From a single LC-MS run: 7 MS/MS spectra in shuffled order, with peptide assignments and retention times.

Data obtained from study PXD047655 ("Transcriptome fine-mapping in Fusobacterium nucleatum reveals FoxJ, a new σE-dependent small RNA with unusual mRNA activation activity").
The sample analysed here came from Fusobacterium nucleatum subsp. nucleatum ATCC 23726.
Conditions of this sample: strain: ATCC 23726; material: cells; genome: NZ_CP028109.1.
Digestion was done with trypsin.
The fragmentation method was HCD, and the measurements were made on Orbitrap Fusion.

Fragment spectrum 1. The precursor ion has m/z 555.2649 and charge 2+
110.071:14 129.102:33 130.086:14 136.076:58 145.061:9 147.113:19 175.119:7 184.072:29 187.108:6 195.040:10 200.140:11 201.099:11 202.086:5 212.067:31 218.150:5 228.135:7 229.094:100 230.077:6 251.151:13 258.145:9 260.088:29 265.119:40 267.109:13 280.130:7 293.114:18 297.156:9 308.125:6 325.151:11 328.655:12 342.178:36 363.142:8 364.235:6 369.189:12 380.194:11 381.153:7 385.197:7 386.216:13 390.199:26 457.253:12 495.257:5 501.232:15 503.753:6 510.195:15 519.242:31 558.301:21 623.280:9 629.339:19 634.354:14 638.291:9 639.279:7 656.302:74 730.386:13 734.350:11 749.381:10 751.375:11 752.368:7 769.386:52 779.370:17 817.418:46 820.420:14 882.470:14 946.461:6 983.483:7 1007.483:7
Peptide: YESTATAPNR
Match confidence: 99%
Competing matches: n/a
Matched peaks: 136.076: imm(Y) | 175.119: y1 | 265.119: a2 | 293.114: b2 | 369.189: y3-NH3 | 386.216: y3 | 457.253: y4 | 558.301: y5 | 629.339: y6 | 730.386: y7 | 817.418: y8 | 946.461: y9
tR = 29.4 min

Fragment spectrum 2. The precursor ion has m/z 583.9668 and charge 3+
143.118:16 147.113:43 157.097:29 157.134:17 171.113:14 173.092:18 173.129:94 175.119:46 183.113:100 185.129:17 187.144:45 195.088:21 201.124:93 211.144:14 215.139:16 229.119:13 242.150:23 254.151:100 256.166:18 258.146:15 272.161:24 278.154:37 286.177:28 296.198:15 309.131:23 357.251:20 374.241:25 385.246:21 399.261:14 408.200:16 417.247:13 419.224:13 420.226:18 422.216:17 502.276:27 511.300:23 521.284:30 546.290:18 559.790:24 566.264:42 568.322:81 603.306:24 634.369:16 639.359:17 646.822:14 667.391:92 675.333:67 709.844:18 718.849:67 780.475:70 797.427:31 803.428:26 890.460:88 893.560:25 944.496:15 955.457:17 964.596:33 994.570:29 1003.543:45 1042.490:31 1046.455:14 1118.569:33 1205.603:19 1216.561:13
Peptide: VTISGSSN(+0.98)LSKEEIER
Match confidence: 99%
Competing matches: n/a
Matched peaks: 173.129: a2 | 175.119: y1 | 183.113: b2-H2O | 201.124: b2 | 258.146: int. ISG | 296.198: b3-H2O | 417.247: y3 | 502.276: y8++ | 546.290: y4 | 559.790: y9++ | 603.306: y10++ | 646.822: y11++ | 675.333: y5 | 709.844: y13-H2O++ | 718.849: y13++ | 803.428: y6 | 890.460: y7 | 1003.543: y8 | 1118.569: y9 | 1205.603: y10
tR = 63.2 min

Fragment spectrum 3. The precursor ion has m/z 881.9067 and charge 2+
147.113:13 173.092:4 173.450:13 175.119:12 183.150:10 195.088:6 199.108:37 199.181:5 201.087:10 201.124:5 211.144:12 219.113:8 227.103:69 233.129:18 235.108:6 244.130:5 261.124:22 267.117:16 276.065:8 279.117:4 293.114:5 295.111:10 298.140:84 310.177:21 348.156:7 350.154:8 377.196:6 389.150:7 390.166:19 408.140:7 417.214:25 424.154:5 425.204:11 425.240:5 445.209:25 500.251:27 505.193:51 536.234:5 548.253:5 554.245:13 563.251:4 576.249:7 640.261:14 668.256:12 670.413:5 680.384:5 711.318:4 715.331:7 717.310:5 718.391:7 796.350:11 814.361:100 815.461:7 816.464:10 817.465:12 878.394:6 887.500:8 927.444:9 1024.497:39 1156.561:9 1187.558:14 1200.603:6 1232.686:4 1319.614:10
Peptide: PEAFMYPLPYEDYK
Match confidence: 99%
Competing matches: n/a
Matched peaks: 147.113: y1 | 173.092: int. EA-CO | 183.150: int. PL-CO | 199.108: a2 | 201.087: int. EA | 211.144: int. PL | 219.113: int. AF | 227.103: b2 | 233.129: int. YP-CO | 261.124: int. YP | 267.117: int. MY-CO | 279.117: int. FM | 293.114: int. YE | 295.111: int. MY | 298.140: b3 | 310.177: y2 | 348.156: int. EAF | 350.154: int. AFM | 390.166: int. PYE | 408.140: int. YED | 417.214: a4 | 425.204: y3 | 445.209: b4 | 505.193: int. PYED | 536.234: y4-H2O | 548.253: a5 | 554.245: y4 | 576.249: b5 | 668.256: int. PYEDY | 715.331: int. PLPYED | 717.310: y5 | 796.350: y6-H2O | 814.361: y6 | 927.444: y7 | 1024.497: y8 | 1187.558: y9
tR = 101.7 min

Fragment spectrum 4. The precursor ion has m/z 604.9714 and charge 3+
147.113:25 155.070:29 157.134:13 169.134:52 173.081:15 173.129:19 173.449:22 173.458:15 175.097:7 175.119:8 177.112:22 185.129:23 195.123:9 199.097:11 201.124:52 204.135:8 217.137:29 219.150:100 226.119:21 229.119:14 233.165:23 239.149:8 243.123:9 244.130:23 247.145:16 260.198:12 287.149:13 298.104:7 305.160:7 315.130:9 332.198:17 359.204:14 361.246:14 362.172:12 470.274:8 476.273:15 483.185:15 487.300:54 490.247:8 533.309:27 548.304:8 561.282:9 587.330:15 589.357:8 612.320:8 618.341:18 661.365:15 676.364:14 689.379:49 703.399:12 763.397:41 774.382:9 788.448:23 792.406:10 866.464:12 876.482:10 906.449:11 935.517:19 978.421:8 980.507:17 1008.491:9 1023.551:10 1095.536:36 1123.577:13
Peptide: FVDIDKN(+0.98)NYNIDTIK
Match confidence: 90%
Competing matches: FVDIDKNN(+0.98)YNIDTIK, probability 5%
Matched peaks (best match): 147.113: y1 | 219.150: a2 | 247.145: b2 | 260.198: y2 | 361.246: y3 | 362.172: b3 | 476.273: y4 | 589.357: y5 | 612.320: y10++ | 703.399: y6 | 866.464: y7 | 980.507: y8 | 1095.536: y9
tR = 75.8 min

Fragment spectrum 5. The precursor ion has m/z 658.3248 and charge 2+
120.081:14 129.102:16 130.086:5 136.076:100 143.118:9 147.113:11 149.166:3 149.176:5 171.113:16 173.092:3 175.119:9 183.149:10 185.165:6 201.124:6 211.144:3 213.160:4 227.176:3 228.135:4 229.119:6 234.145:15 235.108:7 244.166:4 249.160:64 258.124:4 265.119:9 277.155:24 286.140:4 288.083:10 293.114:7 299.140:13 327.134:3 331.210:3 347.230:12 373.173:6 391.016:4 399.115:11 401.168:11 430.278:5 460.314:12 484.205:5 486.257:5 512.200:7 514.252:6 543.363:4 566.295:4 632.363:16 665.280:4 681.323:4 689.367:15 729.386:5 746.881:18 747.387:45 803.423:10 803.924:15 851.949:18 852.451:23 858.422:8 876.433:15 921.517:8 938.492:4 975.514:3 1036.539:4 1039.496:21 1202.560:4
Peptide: IYYEN(+0.98)GDLLSK
Match confidence: 99%
Competing matches: n/a
Matched peaks: 129.102: y1-H2O | 130.086: y1-NH3 | 136.076: imm(Y) | 147.113: y1 | 201.124: int. LS | 227.176: int. LL | 229.119: int. DL | 234.145: y2 | 249.160: a2 | 265.119: int. YE-CO | 277.155: b2 | 286.140: int. GDL | 288.083: int. N(+0.98)GD | 293.114: int. YE | 299.140: int. YY-CO | 327.134: int. YY | 347.230: y3 | 401.168: int. N(+0.98)GDL | 460.314: y4 | 632.363: y6 | 729.386: y7-H2O | 747.387: y7 | 858.422: y8-H2O | 876.433: y8 | 1039.496: y9 | 1202.560: y10
tR = 73.6 min

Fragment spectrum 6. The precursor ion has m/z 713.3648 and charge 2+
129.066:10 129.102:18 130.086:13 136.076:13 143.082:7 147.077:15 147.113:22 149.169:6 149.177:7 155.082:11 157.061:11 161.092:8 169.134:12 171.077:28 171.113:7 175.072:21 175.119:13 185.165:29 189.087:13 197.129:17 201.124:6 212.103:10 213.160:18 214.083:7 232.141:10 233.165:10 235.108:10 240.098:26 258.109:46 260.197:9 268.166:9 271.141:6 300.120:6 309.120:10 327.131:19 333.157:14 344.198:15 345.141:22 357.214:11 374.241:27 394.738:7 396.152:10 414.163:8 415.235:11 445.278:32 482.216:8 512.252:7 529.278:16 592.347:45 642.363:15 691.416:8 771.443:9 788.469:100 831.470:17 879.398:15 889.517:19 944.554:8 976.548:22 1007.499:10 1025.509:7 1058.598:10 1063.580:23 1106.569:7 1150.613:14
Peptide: SSTSSSTPVFANLK
Match confidence: 99%
Competing matches: n/a
Matched peaks: 129.102: y1-H2O | 130.086: y1-NH3 | 147.077: a2 | 147.113: y1 | 157.061: b2-H2O | 161.092: int. ST-CO | 169.134: int. PV-CO | 171.077: int. ST-H2O | 175.072: b2 | 189.087: int. ST | 197.129: int. PV | 258.109: b3-H2O | 260.197: y2 | 333.157: int. FAN | 344.198: int. PVF | 345.141: b4-H2O | 357.214: y3-NH3 | 374.241: y3 | 394.738: y7++ | 415.235: int. PVFA | 445.278: y4 | 529.278: int. PVFAN | 592.347: y5 | 642.363: int. PVFANL | 691.416: y6 | 771.443: y7-NH3 | 788.469: y7 | 889.517: y8 | 976.548: y9 | 1063.580: y10 | 1150.613: y11
tR = 70.8 min

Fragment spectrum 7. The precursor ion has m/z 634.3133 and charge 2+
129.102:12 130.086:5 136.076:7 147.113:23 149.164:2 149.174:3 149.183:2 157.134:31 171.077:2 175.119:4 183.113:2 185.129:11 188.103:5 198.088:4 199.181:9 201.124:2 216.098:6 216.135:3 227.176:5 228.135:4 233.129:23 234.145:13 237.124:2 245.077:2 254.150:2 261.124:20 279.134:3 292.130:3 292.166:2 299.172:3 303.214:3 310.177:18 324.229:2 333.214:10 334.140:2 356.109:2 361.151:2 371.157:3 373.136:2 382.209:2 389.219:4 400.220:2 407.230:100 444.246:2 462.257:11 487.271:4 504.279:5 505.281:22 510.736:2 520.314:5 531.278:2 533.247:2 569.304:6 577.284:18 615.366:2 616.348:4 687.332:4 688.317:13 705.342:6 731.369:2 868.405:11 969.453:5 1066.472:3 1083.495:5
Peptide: ALNTYQN(+0.98)EVSK
Match confidence: 99%
Competing matches: n/a
Matched peaks: 129.102: y1-H2O | 130.086: y1-NH3 | 136.076: imm(Y) | 147.113: y1 | 157.134: a2 | 185.129: b2 | 216.135: y2-H2O | 234.145: y2 | 299.172: b3 | 333.214: y3 | 373.136: int. QN(+0.98)E | 382.209: b4-H2O | 400.220: b4 | 444.246: y4-H2O | 462.257: y4 | 533.247: y9-H2O++ | 577.284: y5 | 687.332: y6-H2O | 688.317: y6-NH3 | 705.342: y6 | 868.405: y7 | 969.453: y8 | 1066.472: y9-NH3 | 1083.495: y9
tR = 42.9 min